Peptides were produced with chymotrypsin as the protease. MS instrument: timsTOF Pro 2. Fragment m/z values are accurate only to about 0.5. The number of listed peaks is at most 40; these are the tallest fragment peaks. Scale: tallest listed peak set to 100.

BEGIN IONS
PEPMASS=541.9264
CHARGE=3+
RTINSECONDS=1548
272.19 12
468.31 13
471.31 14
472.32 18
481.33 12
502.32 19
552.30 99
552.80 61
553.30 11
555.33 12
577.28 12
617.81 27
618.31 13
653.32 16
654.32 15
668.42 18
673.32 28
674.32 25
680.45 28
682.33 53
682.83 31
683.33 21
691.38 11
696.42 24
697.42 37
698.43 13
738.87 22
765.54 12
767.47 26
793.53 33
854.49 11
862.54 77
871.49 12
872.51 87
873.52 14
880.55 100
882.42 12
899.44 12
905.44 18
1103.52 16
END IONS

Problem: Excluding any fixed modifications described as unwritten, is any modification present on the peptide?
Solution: No modifications to list.

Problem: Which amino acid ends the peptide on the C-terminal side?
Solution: That is tryptophan (W).

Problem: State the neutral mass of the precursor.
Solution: Neutral mass: 1622.757 Da; formula: (m/z − 1.00728) × 3.

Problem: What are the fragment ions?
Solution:
  577.28 y4
  905.44 y7 +EAK
  1103.52 y9 +PT
  552.30 y9(2+)
  617.81 y10(2+) +M
  682.33 y11(2+) +E
  738.87 y12(2+) +I
  618.31 b5
  673.32 y11-H2O(2+)

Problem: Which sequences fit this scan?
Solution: FIEMPTEAKKDEW
Posterior probability: 99%
Other possibilities: none

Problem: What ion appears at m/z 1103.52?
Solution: m/z 1103.52 is labelled y9, which refers to the last 9 residues (PTEAKKDEW), charge 1+.

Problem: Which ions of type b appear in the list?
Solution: b5.

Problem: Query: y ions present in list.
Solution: y4, y7, y9, y10, y11 and y12.

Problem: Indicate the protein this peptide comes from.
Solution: Microtubule-associated protein 2 (MAP2, P11137), residues 266 to 278.